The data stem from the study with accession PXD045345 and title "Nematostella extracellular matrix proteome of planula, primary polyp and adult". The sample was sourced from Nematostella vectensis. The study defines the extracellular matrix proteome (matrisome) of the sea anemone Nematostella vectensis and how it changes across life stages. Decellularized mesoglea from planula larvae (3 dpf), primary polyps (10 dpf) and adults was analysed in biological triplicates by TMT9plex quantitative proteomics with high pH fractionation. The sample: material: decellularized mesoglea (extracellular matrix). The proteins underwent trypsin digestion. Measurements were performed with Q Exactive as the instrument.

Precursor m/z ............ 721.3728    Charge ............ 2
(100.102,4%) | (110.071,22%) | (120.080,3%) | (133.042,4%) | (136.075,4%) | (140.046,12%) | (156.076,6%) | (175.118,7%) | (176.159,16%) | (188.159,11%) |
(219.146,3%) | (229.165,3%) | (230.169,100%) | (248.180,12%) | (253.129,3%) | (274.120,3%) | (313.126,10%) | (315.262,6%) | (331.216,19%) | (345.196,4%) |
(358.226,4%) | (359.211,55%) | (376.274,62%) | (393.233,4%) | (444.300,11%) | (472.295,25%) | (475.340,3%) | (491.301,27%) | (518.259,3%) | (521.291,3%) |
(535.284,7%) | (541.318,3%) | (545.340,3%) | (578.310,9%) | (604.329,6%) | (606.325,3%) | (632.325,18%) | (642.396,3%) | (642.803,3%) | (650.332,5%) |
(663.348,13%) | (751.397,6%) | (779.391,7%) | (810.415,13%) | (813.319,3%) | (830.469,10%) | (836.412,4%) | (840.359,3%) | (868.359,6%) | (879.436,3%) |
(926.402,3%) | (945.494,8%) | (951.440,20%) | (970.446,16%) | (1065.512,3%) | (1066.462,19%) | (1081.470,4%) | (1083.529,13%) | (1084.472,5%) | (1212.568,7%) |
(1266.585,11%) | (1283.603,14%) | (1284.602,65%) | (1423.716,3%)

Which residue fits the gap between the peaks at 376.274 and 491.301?
Delta = 115.027; match: aspartate (D) (residue mass 115.027).

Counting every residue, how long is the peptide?
The peptide has 8 residues.

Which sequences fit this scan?
[TMT6plex]-EIC[Carbamidomethyl]FGDDK[TMT6plex] 99%

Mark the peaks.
[(120.080, "imm(F)"), (133.042, "imm(C(cam))"), (230.169, "cleaved tag"), (274.120, "int IC[Carbamidomethyl]"), (331.216, "a1"), (359.211, "b1"), (376.274, "y1"), (444.300, "a2"), (472.295, "b2"), (491.301, "y2"), (604.329, "a3"), (606.325, "y3"), (632.325, "b3"), (663.348, "y4"), (751.397, "a4"), (779.391, "b4"), (810.415, "y5"), (836.412, "b5"), (951.440, "b6"), (970.446, "y6"), (1065.512, "y7-H2O"), (1066.462, "b7"), (1083.529, "y7")]

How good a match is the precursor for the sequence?
By calculation the m/z is 721.3735, which means an error of -1.0 ppm.

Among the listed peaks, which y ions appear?
y1, y2, y3, y4, y5, y6 and y7.